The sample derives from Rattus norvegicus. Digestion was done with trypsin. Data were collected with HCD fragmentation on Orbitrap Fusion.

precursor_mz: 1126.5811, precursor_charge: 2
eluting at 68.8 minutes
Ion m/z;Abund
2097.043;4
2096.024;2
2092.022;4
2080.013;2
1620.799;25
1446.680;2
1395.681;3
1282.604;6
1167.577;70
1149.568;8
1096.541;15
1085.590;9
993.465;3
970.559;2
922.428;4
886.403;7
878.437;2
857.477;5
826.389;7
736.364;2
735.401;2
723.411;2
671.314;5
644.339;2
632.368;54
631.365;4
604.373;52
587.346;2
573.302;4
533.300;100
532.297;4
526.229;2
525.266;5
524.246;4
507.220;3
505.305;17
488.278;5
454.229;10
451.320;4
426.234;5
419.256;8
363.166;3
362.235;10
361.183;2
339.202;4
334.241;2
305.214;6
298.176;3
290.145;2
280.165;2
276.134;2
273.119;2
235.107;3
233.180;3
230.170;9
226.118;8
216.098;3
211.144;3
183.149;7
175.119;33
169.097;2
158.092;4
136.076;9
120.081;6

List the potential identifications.
1. (tmtpro)-GGNVPQLDAPISQFYADR (very high, 99%)

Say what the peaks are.
b3 at 533.300; y10 at 1167.577; b4 at 632.368; a4 at 604.373; y1 at 175.119; y14 at 1620.799; a3 at 505.305; y9 at 1096.541; b1 at 362.235; internal PQLD at 454.229; Imm-Y at 136.076; b8 at 1085.590; y10-H2O at 1149.568; internal PQ at 226.118; b2 at 419.256; y7 at 886.403; internal PI-CO at 183.149; tag ion at 305.214; Imm-F at 120.081; y11 at 1282.604; b6 at 857.477; y5 at 671.314; internal PQLDA at 525.266; internal PISQ at 426.234; y4 at 524.246; internal PISQF at 573.302; internal PQL at 339.202; y1-NH3 at 158.092; internal PI at 211.144; internal SQF at 363.166; internal PIS at 298.176; internal SQ at 216.098; internal YA at 235.107; y4-NH3 at 507.220; y12 at 1395.681; y3 at 361.183; internal SQFY at 526.229; a1 at 334.241; internal QF at 276.134; internal AP at 169.097; internal PIS-H2O at 280.165; b7 at 970.559; y2 at 290.145; y2-NH3 at 273.119; internal PISQFY at 736.364

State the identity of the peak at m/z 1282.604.
m/z 1282.604: y11, the last 11 residues (DAPISQFYADR), charge 1+.

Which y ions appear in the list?
y1, y2, y3, y4, y5, y7, y9, y10, y11, y12 and y14.